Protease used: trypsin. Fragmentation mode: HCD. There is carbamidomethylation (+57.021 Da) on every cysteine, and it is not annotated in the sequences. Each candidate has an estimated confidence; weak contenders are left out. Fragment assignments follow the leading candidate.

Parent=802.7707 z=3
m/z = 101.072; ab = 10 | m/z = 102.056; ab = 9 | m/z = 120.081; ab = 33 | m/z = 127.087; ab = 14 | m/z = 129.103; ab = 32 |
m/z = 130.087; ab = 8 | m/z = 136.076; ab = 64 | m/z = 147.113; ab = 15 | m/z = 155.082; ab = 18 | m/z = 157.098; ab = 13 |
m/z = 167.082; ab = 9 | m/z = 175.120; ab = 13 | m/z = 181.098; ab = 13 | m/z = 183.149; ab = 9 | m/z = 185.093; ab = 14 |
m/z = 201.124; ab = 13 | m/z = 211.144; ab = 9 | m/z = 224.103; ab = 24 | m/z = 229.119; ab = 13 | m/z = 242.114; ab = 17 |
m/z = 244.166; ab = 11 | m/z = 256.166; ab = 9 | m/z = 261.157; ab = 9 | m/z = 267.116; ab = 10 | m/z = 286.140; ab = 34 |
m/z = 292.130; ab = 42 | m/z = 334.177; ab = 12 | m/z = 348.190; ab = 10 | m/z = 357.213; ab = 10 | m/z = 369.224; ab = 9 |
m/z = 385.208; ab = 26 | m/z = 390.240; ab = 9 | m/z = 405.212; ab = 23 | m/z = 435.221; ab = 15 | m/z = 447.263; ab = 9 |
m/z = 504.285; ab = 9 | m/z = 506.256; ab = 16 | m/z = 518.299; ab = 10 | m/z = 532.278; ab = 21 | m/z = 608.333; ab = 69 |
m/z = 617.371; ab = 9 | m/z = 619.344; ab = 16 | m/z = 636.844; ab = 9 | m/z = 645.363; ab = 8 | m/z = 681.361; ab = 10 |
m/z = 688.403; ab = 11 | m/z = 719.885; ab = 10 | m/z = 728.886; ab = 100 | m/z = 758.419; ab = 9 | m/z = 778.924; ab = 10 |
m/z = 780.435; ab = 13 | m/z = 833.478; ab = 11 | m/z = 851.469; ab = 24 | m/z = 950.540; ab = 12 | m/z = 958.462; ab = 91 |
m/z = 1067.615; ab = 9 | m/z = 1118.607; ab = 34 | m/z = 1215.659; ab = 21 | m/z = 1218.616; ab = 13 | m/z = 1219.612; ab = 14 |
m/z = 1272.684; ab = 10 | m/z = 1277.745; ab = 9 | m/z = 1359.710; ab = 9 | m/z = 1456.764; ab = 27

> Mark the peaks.
101.072 imm. Q, 127.087 internal-GP-CO, 129.103 y1-H2O, 130.087 y1-NH3, 136.076 imm. Y, 147.113 y1, 155.082 internal-GP, 157.098 internal-PS-CO, 167.082 internal-PS-H2O, 185.093 internal-PS, 224.103 internal-PSG-H2O, 242.114 internal-PSG, 261.157 y2, 286.140 internal-PST, 292.130 b2, 334.177 internal-YVA, 348.190 y3, 390.240 internal-LLY, 405.212 b3, 435.221 y4, 447.263 internal-LYVA, 506.256 y5, 518.299 b4, 608.333 y12++, 619.344 y6, 636.844 y13++, 681.361 b5, 719.885 y15-H2O++, 728.886 y15++, 780.435 b6, 833.478 y8, 851.469 b7, 950.540 b8, 1118.607 y11, 1215.659 y12, 1272.684 y13, 1359.710 y14, 1456.764 y15

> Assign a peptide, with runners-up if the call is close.
YQLLYVAVPSGPPSTTILASSNK - 99%

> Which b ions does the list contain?
b2, b3, b4, b5, b6, b7 and b8.

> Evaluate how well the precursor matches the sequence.
Theoretical m/z = 802.7687, thus error = +2.5 ppm.

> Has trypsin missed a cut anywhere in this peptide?
None were missed.

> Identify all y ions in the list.
y1, y2, y3, y4, y5, y6, y8, y11, y12, y13, y14 and y15.